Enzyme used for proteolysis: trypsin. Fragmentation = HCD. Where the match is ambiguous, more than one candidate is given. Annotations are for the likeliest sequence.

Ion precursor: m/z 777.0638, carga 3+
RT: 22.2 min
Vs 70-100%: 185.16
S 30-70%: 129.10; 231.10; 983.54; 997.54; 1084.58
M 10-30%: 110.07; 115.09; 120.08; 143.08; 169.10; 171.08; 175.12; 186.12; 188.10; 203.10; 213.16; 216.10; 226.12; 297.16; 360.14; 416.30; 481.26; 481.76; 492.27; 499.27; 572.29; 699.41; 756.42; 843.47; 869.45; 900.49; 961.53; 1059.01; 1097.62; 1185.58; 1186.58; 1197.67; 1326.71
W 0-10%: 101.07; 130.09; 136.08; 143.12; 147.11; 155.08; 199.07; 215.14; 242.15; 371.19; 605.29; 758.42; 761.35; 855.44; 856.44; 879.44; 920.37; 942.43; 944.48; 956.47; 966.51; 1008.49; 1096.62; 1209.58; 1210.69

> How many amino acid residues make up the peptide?
Number of residues: 22.

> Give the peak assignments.
129.10: y1-H2O; 130.09: y1-NH3; 147.11: y1; 155.08: int(PG); 185.16: a2; 186.12: int(GK); 203.10: int(TE-CO); 213.16: b2; 215.14: int(IT); 231.10: int(TE); 360.14: int(TEE); 416.30: y3; 499.27: y10++; 572.29: b5; 699.41: y6; 756.42: y7; 843.47: y8; 879.44: y17++; 900.49: y9; 997.54: y10; 1008.49: y19++; 1059.01: y20++; 1084.58: y11; 1197.67: y12; 1326.71: y13

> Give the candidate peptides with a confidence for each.
VITEEMN[Deamidated]GKEISPGSGPGEIRK, probability 0.99

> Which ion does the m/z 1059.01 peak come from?
m/z 1059.01 is assigned as y20++, that is, the last 20 residues (TEEMNGKEISPGSGPGEIRK), charge 2+.

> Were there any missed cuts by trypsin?
2: after K9 and R21.

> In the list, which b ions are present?
b2 and b5.